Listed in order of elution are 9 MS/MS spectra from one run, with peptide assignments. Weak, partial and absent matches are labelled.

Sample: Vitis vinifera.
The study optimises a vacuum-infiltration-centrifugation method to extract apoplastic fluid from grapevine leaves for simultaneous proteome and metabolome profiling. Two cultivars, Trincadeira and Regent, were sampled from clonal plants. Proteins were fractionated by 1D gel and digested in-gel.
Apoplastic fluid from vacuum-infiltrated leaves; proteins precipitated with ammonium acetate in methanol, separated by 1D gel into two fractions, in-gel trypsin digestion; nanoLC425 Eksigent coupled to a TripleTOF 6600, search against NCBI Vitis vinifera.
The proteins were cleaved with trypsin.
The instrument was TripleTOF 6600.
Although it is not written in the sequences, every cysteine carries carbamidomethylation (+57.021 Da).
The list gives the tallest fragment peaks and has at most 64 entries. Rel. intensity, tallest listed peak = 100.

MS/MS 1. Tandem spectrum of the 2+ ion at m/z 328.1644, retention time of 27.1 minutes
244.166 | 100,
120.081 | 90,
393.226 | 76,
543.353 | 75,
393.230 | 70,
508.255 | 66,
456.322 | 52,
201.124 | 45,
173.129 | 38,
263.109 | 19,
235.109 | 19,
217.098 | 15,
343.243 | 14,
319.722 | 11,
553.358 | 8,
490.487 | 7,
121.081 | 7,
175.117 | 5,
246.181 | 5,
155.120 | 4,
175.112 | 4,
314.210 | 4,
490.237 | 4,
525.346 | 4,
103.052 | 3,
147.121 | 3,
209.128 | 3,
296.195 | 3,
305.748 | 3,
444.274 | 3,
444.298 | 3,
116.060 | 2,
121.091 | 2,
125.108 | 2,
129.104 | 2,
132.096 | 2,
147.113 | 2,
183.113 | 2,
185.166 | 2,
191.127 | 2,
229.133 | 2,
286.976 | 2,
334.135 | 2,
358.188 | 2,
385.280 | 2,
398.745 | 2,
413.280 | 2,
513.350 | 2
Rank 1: unassigned

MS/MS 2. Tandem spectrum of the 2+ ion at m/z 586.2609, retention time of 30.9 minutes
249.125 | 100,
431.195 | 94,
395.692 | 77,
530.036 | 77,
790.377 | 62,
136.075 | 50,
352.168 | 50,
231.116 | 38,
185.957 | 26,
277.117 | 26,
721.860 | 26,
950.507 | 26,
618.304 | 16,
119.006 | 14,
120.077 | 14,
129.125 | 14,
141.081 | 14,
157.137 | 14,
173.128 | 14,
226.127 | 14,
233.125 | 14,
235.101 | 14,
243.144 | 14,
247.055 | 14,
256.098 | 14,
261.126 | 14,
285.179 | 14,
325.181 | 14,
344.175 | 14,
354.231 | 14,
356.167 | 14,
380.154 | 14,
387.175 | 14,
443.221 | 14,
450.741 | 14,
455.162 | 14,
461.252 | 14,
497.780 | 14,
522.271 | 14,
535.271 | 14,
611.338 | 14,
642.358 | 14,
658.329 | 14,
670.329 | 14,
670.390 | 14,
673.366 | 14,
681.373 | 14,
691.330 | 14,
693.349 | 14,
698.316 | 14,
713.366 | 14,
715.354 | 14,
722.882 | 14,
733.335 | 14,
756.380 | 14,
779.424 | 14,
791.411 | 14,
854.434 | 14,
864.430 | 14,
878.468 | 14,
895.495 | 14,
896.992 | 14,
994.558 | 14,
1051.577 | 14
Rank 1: no reliable match

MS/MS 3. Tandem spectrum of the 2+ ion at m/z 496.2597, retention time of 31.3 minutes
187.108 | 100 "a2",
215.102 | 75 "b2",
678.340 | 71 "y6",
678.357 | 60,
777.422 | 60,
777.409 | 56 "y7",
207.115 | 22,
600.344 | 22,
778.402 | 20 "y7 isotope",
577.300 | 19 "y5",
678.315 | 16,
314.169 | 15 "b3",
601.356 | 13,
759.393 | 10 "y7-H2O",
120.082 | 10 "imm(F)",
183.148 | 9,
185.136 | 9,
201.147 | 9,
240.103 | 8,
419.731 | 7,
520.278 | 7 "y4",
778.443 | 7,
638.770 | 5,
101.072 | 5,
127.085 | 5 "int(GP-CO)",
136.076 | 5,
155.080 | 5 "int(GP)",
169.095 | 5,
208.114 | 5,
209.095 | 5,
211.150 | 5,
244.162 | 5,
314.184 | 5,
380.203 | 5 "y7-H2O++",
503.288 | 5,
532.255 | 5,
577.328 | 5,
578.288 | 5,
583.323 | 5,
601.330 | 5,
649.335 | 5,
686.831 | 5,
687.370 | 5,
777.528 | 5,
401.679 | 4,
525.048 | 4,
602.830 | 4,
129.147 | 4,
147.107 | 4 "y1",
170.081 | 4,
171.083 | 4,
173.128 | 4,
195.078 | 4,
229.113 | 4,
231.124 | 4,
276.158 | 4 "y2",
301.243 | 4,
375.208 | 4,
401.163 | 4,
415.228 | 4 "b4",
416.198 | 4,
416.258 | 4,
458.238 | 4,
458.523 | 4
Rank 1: DVVTGPFEK, 0.85

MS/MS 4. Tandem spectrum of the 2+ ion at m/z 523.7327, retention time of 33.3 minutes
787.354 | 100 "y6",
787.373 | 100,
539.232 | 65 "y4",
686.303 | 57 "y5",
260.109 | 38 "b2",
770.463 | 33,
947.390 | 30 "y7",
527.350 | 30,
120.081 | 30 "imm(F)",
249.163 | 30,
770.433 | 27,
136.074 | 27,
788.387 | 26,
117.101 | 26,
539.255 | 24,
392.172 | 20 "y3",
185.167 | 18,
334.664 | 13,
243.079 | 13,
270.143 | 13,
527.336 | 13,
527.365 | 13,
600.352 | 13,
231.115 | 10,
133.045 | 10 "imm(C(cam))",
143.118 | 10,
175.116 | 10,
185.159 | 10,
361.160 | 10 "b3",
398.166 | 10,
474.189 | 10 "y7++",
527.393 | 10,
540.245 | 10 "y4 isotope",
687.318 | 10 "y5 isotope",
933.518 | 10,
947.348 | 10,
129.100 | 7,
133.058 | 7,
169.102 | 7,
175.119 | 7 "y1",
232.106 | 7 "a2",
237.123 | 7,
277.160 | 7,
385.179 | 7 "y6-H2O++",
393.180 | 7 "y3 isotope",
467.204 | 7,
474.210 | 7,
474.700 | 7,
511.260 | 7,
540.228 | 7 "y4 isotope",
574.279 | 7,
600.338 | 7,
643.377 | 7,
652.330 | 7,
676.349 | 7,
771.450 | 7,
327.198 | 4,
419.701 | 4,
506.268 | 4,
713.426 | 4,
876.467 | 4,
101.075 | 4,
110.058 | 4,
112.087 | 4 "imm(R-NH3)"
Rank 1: VCTFFGCR, 0.95

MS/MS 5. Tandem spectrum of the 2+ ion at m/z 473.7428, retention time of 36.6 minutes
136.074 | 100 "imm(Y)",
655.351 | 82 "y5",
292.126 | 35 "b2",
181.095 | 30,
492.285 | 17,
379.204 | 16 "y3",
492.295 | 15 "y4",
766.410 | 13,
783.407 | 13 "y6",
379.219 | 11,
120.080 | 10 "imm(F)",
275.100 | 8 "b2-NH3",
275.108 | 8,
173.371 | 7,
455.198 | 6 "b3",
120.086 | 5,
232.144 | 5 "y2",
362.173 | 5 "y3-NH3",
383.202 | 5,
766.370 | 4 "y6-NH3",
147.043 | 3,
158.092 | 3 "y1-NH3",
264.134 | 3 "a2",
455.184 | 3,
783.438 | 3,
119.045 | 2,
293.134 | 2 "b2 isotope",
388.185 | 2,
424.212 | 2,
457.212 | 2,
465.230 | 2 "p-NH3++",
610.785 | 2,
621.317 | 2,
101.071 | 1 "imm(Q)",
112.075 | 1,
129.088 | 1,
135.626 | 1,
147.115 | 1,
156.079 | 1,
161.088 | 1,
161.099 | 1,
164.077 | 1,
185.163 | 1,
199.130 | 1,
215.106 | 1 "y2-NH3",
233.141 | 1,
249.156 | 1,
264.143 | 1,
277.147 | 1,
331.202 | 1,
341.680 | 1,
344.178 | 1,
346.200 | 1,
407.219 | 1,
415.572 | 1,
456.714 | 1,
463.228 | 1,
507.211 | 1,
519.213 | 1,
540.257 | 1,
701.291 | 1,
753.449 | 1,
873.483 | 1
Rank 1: YQYLFGR, 0.90

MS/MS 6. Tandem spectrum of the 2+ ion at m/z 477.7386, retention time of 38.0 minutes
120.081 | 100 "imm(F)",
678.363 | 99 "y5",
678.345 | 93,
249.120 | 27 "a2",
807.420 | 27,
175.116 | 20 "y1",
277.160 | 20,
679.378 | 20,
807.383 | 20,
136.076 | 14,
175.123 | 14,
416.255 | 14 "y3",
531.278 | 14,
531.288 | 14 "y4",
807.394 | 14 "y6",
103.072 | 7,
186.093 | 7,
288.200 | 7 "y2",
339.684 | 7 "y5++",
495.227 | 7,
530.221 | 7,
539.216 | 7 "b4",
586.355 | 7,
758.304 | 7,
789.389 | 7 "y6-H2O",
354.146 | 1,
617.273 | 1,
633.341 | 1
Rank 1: FEFDQIR, 0.98

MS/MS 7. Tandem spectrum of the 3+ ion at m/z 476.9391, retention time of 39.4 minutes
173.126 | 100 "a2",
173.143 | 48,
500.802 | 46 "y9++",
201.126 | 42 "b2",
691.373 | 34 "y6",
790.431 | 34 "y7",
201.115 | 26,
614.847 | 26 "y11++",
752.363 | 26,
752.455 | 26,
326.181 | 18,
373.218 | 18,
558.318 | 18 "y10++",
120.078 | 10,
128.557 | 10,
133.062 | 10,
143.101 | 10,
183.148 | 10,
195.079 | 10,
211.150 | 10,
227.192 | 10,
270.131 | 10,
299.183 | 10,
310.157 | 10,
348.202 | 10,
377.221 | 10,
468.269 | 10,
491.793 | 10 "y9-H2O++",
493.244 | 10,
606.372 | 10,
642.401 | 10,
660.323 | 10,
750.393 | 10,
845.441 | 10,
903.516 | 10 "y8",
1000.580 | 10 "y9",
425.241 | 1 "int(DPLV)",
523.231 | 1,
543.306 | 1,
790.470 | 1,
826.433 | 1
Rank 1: SILDPLVSDSVKR, 0.90

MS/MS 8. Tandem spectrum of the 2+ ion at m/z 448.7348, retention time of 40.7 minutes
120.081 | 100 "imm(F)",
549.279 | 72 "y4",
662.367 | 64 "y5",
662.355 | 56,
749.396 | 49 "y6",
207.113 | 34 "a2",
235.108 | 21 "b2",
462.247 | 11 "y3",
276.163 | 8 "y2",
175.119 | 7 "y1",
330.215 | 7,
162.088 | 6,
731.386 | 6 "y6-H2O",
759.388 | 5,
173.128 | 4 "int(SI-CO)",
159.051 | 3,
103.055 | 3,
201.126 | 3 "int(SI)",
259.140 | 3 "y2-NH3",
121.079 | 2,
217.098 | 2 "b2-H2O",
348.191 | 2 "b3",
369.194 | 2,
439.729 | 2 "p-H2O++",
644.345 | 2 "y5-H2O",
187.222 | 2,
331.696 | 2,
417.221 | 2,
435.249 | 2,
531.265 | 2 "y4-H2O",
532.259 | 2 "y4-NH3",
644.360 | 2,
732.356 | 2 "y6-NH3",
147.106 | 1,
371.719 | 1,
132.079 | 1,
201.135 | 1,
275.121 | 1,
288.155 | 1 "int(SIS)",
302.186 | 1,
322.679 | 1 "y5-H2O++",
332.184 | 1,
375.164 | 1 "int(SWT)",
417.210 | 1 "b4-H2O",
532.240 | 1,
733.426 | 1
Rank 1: FSISWTR, 0.95

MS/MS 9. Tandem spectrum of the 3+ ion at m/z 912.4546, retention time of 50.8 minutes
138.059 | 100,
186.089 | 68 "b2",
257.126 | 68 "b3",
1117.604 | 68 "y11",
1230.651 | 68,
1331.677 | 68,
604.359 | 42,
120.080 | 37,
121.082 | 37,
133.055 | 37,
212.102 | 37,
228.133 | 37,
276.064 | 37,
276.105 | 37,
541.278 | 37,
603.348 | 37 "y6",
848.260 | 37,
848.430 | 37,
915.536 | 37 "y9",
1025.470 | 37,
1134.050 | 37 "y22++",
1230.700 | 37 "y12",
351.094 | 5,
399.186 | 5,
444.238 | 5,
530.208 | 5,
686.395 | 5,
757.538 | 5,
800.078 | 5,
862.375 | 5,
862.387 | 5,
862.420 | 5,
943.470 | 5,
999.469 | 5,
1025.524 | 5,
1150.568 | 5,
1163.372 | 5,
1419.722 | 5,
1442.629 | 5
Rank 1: ANAIVAQDGTGNYETISDAIQAATGKR, 0.90